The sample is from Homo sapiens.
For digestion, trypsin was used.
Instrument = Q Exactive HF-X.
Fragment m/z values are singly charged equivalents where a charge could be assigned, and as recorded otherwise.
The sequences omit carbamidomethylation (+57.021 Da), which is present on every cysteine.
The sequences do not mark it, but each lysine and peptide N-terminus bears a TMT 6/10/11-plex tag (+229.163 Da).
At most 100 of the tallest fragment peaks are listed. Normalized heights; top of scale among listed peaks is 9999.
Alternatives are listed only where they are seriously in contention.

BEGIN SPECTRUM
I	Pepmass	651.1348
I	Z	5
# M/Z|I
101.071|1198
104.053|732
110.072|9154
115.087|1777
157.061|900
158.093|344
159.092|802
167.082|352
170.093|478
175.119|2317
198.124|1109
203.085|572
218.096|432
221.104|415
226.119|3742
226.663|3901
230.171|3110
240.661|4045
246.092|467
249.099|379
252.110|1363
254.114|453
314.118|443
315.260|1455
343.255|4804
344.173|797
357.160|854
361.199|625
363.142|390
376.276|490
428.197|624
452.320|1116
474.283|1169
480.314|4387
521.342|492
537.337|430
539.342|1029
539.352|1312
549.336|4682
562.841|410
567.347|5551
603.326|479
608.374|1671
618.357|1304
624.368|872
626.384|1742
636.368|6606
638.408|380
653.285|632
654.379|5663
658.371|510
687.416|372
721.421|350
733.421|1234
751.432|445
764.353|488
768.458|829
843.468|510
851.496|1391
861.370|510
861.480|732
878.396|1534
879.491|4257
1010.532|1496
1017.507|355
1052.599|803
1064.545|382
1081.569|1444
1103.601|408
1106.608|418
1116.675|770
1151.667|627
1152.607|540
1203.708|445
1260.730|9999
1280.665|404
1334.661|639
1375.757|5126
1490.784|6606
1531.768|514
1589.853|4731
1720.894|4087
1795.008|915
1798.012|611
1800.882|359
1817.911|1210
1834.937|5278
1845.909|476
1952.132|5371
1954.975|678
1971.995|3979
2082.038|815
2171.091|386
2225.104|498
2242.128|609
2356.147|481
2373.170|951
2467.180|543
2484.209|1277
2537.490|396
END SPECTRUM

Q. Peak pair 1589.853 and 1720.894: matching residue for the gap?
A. A gap of 131.041 fits methionine (M), residue mass 131.040.

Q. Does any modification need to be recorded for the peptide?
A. No, there is none to report.

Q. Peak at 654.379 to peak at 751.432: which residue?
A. The spacing of 97.053 matches proline (P), whose residue mass is 97.053.

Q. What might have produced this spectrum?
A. LHSSPQMAAQHNMVDDGSGKVEIWR (confidence 0.99)

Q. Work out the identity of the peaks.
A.
1260.730: y9
110.072: imm. H
636.368: b4-H2O
1490.784: y11
654.379: b4
567.347: b3
1834.937: y14
1375.757: y10
343.255: b1
1589.853: y12
549.336: b3-H2O
480.314: b2
879.491: b6
1720.894: y13
240.661: b2++
1971.995: y15
226.119: int. PQ
230.171: tag ion
175.119: y1
626.384: a4
1010.532: b7
315.260: a1
1081.569: b8
851.496: a6
252.110: int. HN
539.352: a3
2484.209: y20-NH3
733.421: b5-H2O
1817.911: y14-NH3
101.071: imm. Q
474.283: y3
452.320: a2
198.124: int. PQ-CO
2373.170: y19
357.160: int. PQM
2082.038: y16-H2O
159.092: imm. W
344.173: y2-NH3
1116.675: y7
861.480: b6-H2O
104.053: imm. M
1954.975: y15-NH3
361.199: y2
428.197: int. PQMA
2242.128: y18
203.085: int. MA
1152.607: b9
1531.768: b12
2225.104: y18-NH3
2356.147: y19-NH3
603.326: y4
246.092: int. NM
1203.708: y8
751.432: b5
218.096: int. NM-CO
1280.665: b10
2171.091: y17
1064.545: b8-NH3
158.093: y1-NH3

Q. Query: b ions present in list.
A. b1, b2, b3, b4, b5, b6, b7, b8, b9, b10 and b12.

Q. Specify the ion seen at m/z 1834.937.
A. m/z 1834.937 is assigned as y14, that is, the last 14 residues (NMVDDGSGKVEIWR), charge 1+.

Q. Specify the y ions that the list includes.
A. y1, y2, y3, y4, y7, y8, y9, y10, y11, y12, y13, y14, y15, y17, y18 and y19.

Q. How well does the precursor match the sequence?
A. The theoretical value, m/z 651.1349, yields a relative error of -0.2 ppm.